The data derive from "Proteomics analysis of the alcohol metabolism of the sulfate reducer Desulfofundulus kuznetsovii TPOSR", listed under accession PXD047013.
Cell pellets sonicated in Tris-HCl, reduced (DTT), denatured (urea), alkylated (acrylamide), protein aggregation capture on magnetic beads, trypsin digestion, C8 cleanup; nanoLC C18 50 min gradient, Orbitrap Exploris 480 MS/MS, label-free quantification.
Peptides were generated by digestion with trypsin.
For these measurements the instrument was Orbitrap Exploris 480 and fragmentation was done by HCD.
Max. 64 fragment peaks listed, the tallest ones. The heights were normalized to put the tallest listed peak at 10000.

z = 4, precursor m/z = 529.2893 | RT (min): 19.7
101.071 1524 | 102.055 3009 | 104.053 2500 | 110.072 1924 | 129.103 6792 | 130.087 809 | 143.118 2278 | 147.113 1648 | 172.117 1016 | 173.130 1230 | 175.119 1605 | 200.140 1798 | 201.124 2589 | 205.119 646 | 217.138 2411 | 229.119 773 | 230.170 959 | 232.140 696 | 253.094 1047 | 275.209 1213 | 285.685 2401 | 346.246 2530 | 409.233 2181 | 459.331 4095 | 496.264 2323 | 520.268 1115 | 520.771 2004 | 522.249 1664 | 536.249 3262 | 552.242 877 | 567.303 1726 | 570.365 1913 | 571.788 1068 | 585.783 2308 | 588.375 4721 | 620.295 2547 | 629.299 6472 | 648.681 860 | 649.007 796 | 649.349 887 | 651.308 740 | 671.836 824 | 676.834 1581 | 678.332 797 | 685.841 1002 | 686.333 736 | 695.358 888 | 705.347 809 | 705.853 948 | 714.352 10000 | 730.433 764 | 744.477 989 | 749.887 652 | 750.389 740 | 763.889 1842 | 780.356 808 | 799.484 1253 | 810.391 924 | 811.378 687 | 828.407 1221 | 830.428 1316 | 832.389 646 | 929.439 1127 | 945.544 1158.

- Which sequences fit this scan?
  1) AVDHEVEGPHVSIGVELAKK, probability 99%

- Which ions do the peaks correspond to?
  102.055 [immonium E] | 110.072 [immonium H] | 129.103 [y1-H2O] | 130.087 [y1-NH3] | 143.118 [a2] | 147.113 [y1] | 173.130 [SI-CO internal] | 200.140 [AK internal] | 201.124 [SI internal] | 229.119 [EV internal] | 230.170 [y4++] | 253.094 [DH internal] | 275.209 [y2] | 285.685 [y5-H2O++] | 346.246 [y3] | 459.331 [y4] | 536.249 [b10++] | 552.242 [b5] | 570.365 [y5-H2O] | 585.783 [b11++] | 588.375 [y5] | 620.295 [b12-H2O++] | 629.299 [b12++] | 648.681 [y18+++] | 651.308 [b6] | 676.834 [b13-H2O++] | 685.841 [b13++] | 705.347 [b14-H2O++] | 705.853 [b14-H2O++ iso1] | 714.352 [b14++] | 763.889 [b15++] | 780.356 [b7] | 828.407 [b16++]

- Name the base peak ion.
  The peak at m/z 714.352 is the ion b14++, which here means the first 14 residues (AVDHEVEGPHVSIG), charge 2+.

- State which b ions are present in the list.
  b5, b6, b7, b10, b11, b12, b13, b14, b15 and b16.

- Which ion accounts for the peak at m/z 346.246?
  You are looking at y3 at m/z 346.246, which corresponds to the last 3 residues (AKK), charge 1+.

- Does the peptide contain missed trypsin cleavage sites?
  Missed cleavages: 1; C-terminal to K19.